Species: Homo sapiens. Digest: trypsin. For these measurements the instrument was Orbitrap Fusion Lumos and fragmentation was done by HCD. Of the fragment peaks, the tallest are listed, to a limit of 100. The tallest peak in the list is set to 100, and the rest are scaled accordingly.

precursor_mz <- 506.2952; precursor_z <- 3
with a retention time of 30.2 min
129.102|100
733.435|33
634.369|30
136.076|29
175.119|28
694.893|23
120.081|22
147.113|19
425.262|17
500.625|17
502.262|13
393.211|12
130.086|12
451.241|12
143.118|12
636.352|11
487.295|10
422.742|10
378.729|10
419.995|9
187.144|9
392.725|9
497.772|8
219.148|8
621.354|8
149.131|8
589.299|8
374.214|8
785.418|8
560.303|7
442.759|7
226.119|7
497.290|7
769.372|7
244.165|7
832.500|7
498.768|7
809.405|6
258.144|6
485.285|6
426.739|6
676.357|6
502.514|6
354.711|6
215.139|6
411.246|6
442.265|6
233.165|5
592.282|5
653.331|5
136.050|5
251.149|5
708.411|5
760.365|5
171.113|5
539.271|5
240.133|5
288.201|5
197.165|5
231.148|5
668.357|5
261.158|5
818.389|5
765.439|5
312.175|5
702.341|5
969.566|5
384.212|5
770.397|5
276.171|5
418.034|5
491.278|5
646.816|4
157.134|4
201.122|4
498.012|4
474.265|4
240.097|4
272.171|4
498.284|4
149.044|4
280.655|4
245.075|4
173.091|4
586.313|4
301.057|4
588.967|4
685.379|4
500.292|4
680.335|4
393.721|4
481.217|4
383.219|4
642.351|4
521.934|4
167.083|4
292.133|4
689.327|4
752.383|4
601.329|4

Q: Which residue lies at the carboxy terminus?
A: Arginine (R).

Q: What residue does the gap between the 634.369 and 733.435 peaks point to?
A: Peak-to-peak difference 99.066; matches valine (V), residue mass 99.068.

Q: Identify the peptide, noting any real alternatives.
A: KFSGKHVVFIAQR
ID confidence: secure, 99%

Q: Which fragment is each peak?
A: 120.081 -> Imm-F | 175.119 -> y1 | 276.171 -> b2 | 374.214 -> y3 | 384.212 -> b7-NH3(2+) | 392.725 -> b7(2+) | 442.265 -> b8(2+) | 485.285 -> y8(2+) | 487.295 -> y4 | 500.292 -> p-H2O(3+) | 500.625 -> p-NH3(3+) | 621.354 -> y11(2+) | 634.369 -> y5 | 668.357 -> b6-NH3 | 685.379 -> b6 | 694.893 -> y12(2+) | 733.435 -> y6 | 832.500 -> y7 | 969.566 -> y8

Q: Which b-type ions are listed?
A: b2, b6, b7 and b8.

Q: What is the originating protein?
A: Small ribosomal subunit protein eS7 (RPS7, P62081), residues 86 to 98.